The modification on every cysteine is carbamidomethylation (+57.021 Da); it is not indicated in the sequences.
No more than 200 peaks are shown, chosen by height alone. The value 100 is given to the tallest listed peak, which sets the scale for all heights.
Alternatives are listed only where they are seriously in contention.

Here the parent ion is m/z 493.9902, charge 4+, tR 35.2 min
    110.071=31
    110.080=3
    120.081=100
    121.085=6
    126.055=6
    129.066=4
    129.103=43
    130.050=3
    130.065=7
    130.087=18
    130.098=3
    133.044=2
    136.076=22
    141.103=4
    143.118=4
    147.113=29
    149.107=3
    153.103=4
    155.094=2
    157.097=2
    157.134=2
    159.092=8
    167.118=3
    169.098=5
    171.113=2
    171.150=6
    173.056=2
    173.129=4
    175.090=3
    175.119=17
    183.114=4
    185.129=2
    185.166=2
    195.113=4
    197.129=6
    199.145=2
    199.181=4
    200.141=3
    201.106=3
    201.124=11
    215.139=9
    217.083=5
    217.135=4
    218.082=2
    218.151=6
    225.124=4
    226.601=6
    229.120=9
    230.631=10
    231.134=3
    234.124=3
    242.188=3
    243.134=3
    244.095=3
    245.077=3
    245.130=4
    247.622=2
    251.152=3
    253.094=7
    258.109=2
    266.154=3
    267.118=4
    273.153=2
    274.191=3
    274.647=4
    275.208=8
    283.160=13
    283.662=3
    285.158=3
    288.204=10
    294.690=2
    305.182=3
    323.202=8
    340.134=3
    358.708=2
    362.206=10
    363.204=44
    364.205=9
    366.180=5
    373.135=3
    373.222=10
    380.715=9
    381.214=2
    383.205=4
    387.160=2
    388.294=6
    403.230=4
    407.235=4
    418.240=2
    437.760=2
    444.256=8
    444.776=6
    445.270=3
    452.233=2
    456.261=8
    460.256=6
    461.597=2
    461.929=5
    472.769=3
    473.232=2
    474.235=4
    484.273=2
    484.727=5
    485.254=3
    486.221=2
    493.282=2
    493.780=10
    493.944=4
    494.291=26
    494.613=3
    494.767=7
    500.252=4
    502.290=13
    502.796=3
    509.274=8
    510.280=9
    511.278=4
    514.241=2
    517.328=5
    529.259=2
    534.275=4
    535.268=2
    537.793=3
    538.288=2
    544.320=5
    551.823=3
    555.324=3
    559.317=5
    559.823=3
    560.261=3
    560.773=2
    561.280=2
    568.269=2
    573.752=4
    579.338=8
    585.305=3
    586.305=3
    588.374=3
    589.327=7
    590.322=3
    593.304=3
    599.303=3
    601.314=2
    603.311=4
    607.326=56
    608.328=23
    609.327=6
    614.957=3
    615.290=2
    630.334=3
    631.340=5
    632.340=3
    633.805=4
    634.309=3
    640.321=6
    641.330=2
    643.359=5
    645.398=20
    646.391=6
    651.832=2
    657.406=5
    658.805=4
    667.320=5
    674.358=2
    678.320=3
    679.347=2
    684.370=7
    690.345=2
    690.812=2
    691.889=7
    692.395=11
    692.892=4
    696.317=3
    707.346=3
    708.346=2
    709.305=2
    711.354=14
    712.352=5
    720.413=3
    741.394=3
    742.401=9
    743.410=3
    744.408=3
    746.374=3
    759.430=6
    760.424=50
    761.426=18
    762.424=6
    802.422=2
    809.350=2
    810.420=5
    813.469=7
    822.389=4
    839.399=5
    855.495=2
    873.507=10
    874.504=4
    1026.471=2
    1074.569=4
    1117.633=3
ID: LDHQVNFGDHVAMFGSAK
How sure: 99%
Mods: none
Calculated mass: 1971.9261 Da
Explained intensity: 27%
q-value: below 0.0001
Measured neutral mass: 1971.932 Da
Residues whose order the peaks leave open: L1-D2, G8-D9
Peak assignments:
| m/z | ion |
|---|---|
| 110.071 | immonium H |
| 120.081 | immonium F |
| 121.085 | immonium F iso1 |
| 129.103 | y_1-H2O |
| 130.087 | y_1-NH3 |
| 147.113 | y_1 |
| 200.141 | y_2-H2O |
| 201.124 | a_2 |
| 218.151 | y_2 |
| 229.120 | b_2 |
| 247.622 | b_4++ |
| 305.182 | y_3 |
| 362.206 | y_4 |
| 366.180 | b_3 |
| 474.235 | y_9++ |
| 509.274 | y_5 |
| 560.261 | y_11++ |
| 573.752 | b_10-NH3++ |
| 593.304 | b_5 |
| 633.805 | y_12++ |
| 634.309 | y_12++ iso1 |
| 640.321 | y_6 |
| 641.330 | y_6 iso1 |
| 658.805 | b_12-NH3++ |
| 667.320 | b_12++ |
| 690.812 | y_13++ |
| 707.346 | b_6 |
| 708.346 | b_6 iso1 |
| 711.354 | y_7 |
| 712.352 | y_7 iso1 |
| 810.420 | y_8 |
| 1026.471 | b_9 |

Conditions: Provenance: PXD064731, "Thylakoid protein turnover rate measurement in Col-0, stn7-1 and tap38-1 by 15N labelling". The biological source of the sample is Arabidopsis thaliana. Sample details: strain: Col-0; genotype: wild type; treatment: 15N metabolic labelling. For digestion, trypsin was used. Tandem mass spectra were obtained on Orbitrap Exploris 240 by means of HCD fragmentation.